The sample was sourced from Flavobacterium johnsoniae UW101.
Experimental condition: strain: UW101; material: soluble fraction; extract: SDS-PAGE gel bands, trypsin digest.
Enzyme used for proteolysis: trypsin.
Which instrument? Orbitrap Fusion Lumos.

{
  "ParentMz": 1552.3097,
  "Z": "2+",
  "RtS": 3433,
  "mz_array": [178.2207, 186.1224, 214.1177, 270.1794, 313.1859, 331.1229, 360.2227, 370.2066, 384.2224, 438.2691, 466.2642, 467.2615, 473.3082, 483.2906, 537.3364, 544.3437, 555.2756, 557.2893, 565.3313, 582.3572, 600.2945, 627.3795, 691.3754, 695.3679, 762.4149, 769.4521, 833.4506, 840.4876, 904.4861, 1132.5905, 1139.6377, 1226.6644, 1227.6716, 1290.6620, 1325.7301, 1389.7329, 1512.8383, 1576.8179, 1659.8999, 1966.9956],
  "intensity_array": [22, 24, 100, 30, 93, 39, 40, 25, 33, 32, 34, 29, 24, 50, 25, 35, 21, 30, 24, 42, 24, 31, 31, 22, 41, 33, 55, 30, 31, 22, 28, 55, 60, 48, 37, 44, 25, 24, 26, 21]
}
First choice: VNVLGVSQDLIDQFSVVSAEVAAAM(+15.99)ALNVK [probable]
Modified residues: oxidation on M25
Theoretical neutral mass: 3102.6271 Da
Precursor mass error: -7.2 ppm
Cleavages seen: 14 of 29
Protein: CinA-like protein (Fjoh_4984, A5F9Y3)
Location: 314-343
Order taken from the database: V1-N2, L4-G5, S7-V16, S18-A19, E20-V21, N28-K30
Peaks accounted for:
186.1224  a2
214.1177  b2
270.1794  int. VLG
313.1859  b3
331.1229  int. SQD
360.2227  y3
384.2224  int. NVLG
466.2642  b5-NH3
473.3082  y4
483.2906  b5
544.3437  y5
565.3313  b6-NH3
582.3572  b6
627.3795  y6-CH4SO
691.3754  y6
762.4149  y7
769.4521  y8-CH4SO
833.4506  y8
840.4876  y9-CH4SO
904.4861  y9
1132.5905  y11
1139.6377  y12-CH4SO
1226.6644  y13-CH4SO
1227.6716  y13-CH4SO+i
1290.6620  y13
1325.7301  y14-CH4SO
1389.7329  y14